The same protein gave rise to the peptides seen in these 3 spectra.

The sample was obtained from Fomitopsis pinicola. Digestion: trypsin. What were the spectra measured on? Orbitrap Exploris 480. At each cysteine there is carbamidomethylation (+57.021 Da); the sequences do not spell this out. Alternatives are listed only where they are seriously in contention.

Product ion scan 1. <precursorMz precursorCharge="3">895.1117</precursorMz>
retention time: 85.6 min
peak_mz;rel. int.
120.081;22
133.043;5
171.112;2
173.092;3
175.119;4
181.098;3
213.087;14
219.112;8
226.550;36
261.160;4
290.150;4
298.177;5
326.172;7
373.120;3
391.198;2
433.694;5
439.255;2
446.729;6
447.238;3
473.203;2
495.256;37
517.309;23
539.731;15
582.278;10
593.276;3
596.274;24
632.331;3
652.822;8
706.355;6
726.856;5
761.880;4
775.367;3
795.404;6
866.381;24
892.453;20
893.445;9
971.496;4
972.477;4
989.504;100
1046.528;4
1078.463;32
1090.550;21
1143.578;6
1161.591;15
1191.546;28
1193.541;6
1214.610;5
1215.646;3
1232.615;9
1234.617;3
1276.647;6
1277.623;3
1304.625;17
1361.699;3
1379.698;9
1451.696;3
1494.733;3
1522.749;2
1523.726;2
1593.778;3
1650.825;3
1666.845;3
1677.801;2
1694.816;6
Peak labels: {"989.50": "y_9", "495.26": "y_9^2", "1078.46": "b_9", "1191.55": "b_10", "596.27": "b_10^2", "866.38": "b_7", "517.31": "y_5", "120.08": "imm. F", "1090.55": "y_10", "892.45": "y_8", "1304.63": "b_11", "539.73": "b_9^2", "1161.59": "y_11", "213.09": "internal PD", "1379.70": "y_13", "1232.62": "y_12", "219.11": "internal FA", "652.82": "b_11^2", "326.17": "internal PDI", "706.36": "b_6", "1143.58": "y_11-H2O", "1694.82": "b_15", "446.73": "y_8^2", "795.40": "y_7", "1214.61": "y_12-H2O", "133.04": "imm. C(cam)", "433.69": "b_7^2", "175.12": "y_1", "761.88": "b_13^2", "971.50": "y_9-H2O", "972.48": "y_9-NH3", "261.16": "internal IF", "290.15": "internal FAA", "632.33": "y_6", "1451.70": "b_12", "1593.78": "b_14", "173.09": "internal AT", "373.12": "internal CPD", "593.28": "b_5", "1361.70": "y_13-H2O", "1494.73": "a_13", "439.26": "internal PDII", "1522.75": "b_13", "1677.80": "b_15-NH3", "473.20": "internal PPYD", "391.20": "internal FAAT"}
Putative IDs:
- SGRYELCPDIIFAATPPYDGTLAR	99%

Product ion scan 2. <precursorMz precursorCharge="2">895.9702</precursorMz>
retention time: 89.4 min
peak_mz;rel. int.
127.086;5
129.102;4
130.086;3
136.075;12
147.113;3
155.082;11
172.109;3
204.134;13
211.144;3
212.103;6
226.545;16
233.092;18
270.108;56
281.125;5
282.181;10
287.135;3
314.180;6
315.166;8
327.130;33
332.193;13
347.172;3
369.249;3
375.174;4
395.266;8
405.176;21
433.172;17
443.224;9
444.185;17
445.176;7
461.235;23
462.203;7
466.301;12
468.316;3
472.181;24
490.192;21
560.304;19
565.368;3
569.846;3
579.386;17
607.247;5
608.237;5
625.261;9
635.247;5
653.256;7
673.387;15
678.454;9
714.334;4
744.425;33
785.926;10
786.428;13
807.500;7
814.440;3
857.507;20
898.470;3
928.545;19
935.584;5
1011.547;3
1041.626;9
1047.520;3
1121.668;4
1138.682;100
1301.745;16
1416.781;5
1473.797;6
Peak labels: {"1138.68": "y_11", "270.11": "internal PGD", "327.13": "internal GPGD", "744.43": "y_7", "472.18": "b_5-H2O", "461.24": "y_4", "490.19": "b_5", "857.51": "y_8", "928.55": "y_9", "560.30": "y_5", "579.39": "internal PLAIAL", "433.17": "internal PGDY", "1301.75": "y_12", "673.39": "y_6", "332.19": "y_3", "786.43": "y_15^2 M+1", "204.13": "y_2", "466.30": "internal PLAIA", "136.08": "imm. Y", "155.08": "internal GP", "785.93": "y_15^2", "282.18": "internal PLA", "625.26": "a_6", "443.22": "y_4-H2O", "1041.63": "y_10", "315.17": "y_3-NH3", "395.27": "internal PLAI", "653.26": "b_6", "1473.80": "y_14", "212.10": "internal GPG", "314.18": "y_3-H2O", "635.25": "b_6-H2O", "127.09": "internal GP-CO", "1416.78": "y_13", "129.10": "y_1-H2O", "211.14": "internal PL", "369.25": "internal LAIA", "1047.52": "b_10", "147.11": "y_1", "569.85": "y_11^2", "814.44": "y_16^2", "130.09": "y_1-NH3"}
Putative IDs:
- YGPGDYPLAIALVEQGK	99%

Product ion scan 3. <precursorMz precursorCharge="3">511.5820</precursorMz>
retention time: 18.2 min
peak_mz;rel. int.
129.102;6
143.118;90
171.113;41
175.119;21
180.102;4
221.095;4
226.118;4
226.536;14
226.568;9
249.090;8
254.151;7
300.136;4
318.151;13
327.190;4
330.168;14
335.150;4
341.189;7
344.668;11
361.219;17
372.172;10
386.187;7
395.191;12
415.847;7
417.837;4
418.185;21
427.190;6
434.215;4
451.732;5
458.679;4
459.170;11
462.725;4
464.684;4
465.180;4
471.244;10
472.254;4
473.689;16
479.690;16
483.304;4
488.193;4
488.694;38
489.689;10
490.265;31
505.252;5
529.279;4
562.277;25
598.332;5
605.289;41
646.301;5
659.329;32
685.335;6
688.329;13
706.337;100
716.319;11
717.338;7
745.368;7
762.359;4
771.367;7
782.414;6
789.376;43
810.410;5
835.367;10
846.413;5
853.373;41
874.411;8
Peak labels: {"659.33": "y_6", "562.28": "y_5", "175.12": "y_1", "330.17": "y_6^2", "874.41": "b_8", "745.37": "b_7", "717.34": "y_13^2", "685.34": "y_13-CH4SO^2", "129.10": "a_2", "810.41": "b_8-CH4SO", "505.25": "y_4", "598.33": "b_6", "846.41": "a_8", "434.22": "y_3", "335.15": "y_2"}
Putative IDs:
- VGDRVAM(+15.99)EPGAVCR	99%
Apparently also in the isolation window: GLM(+15.99)TDESVR, charge 2, m/z 512.24; its peaks: b_2 171.11, y_3 361.22, y_4 490.27, y_5 605.29, y_6 706.34, y_7 853.37

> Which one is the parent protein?
Enoyl reductase (ER) domain-containing protein (FOMPIDRAFT_1022297, S8FR83, Fomitopsis schrenkii).

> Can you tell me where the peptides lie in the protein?
VGDRVAMEPGAVCR (83-96), SGRYELCPDIIFAATPPYDGTLAR (103-126), YGPGDYPLAIALVEQGK (310-326).

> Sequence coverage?
55 of 375 residues, which is 15%.